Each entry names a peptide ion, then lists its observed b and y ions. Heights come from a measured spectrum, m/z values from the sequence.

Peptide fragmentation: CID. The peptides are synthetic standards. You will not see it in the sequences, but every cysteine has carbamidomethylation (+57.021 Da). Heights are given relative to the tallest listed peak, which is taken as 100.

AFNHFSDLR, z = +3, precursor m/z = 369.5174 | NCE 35
-----
- 175.119,8 = y1
- 202.119,1 = y3²⁺
- 219.113,12 = b2
- 235.611,2 = b4²⁺
- 288.203,18 = y2
- 309.145,2 = b5²⁺
- 319.169,4 = y5²⁺
- 333.156,2 = b3
- 387.698,1 = y6²⁺
- 403.230,4 = y3
- 410.175,9 = b7²⁺
- 444.720,100 = y7²⁺
- 466.717,1 = b8²⁺
- 470.215,2 = b4
- 490.262,4 = y4
- 518.254,29 = y8²⁺
- 617.283,1 = b5
- 637.330,2 = y5
- 704.315,1 = b6
- 774.389,1 = y6
-----

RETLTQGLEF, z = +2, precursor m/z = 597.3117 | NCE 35
-----
- 286.151,2 = b2
- 295.129,15 = y2
- 301.169,1 = b5²⁺
- 365.198,1 = b6²⁺
- 387.199,2 = b3
- 393.709,3 = b7²⁺
- 408.213,2 = y3
- 450.251,25 = b8²⁺
- 465.234,6 = y4
- 500.283,19 = b4
- 514.772,100 = b9²⁺
- 601.330,1 = b5
- 694.341,9 = y6
- 729.389,18 = b6
- 786.410,9 = b7
- 807.425,1 = y7
- 899.495,58 = b8
- 908.472,1 = y8
- 1028.537,23 = b9
- 1037.515,1 = y9
-----

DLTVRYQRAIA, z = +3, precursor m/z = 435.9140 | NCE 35
-----
- 203.139,1 = y2
- 229.118,33 = b2
- 274.176,1 = y3
- 293.171,1 = b5²⁺
- 330.166,7 = b3
- 361.203,1 = y6²⁺
- 374.703,1 = b6²⁺
- 430.277,1 = y4
- 438.732,1 = b7²⁺
- 488.788,36 = y8²⁺
- 516.783,1 = b8²⁺
- 539.312,100 = y9²⁺
- 552.301,9 = b9²⁺
- 558.336,1 = y5
- 595.854,1 = y10²⁺
- 608.844,27 = b10²⁺
- 721.399,2 = y6
- 748.399,1 = b6
- 876.457,1 = b7
-----

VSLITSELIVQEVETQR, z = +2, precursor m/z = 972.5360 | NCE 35
-----
- 303.178,7 = y2
- 404.225,47 = y3
- 413.276,1 = b4
- 494.757,1 = y8²⁺
- 514.324,3 = b5
- 533.268,68 = y4
- 551.299,1 = y9²⁺
- 601.356,3 = b6
- 632.336,28 = y5
- 730.398,6 = b7
- 761.379,59 = y6
- 766.402,5 = y13²⁺
- 822.944,1 = y14²⁺
- 843.482,22 = b8
- 879.486,7 = y15²⁺
- 889.437,100 = y7
- 923.002,8 = y16²⁺
- 956.566,42 = b9
- 988.506,88 = y8
- 1055.635,60 = b10
- 1101.590,38 = y9
- 1183.693,20 = b11
- 1214.674,18 = y10
- 1312.736,38 = b12
- 1343.717,7 = y11
- 1411.804,49 = b13
- 1430.749,19 = y12
- 1540.847,37 = b14
- 1641.895,9 = b15
- 1769.953,10 = b16
-----

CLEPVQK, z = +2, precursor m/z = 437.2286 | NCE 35
-----
- 147.113,5 = y1
- 236.150,1 = y4²⁺
- 274.122,34 = b2
- 275.171,7 = y2
- 300.671,1 = y5²⁺
- 357.213,1 = y6²⁺
- 374.240,1 = y3
- 403.165,34 = b3
- 471.293,72 = y4
- 500.217,1 = b4
- 599.286,6 = b5
- 600.335,100 = y5
- 713.419,4 = y6
- 727.344,12 = b6
-----

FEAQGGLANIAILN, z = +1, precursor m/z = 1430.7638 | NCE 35
-----
- 703.341,14 = b7
- 774.378,8 = b8
- 888.421,4 = b9
- 1001.505,44 = b10
- 1072.542,42 = b11
- 1154.653,6 = y12
- 1185.626,100 = b12
- 1298.710,96 = b13
-----